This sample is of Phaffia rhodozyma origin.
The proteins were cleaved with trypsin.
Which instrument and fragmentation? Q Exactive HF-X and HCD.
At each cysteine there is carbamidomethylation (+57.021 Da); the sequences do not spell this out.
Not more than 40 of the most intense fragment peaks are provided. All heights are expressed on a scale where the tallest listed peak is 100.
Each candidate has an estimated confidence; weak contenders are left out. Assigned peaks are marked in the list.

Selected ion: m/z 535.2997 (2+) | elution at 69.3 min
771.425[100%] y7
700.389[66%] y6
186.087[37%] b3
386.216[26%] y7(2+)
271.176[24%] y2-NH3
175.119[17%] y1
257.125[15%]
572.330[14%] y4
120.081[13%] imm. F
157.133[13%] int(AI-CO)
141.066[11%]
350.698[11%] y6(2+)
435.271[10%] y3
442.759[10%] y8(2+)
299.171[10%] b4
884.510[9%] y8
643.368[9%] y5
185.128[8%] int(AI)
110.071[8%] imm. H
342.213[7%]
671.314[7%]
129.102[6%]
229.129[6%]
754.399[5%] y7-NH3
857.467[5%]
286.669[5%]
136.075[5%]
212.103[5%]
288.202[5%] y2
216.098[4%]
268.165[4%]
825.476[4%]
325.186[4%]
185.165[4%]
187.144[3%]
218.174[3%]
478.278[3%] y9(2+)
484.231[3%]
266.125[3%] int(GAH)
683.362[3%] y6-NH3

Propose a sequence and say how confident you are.
* GGAIAGAHFIR	0.99

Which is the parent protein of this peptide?
Fructose-bisphosphate aldolase (A0A0F7SJ72), residues 85 to 95; it is shared, with other genes numbering 2.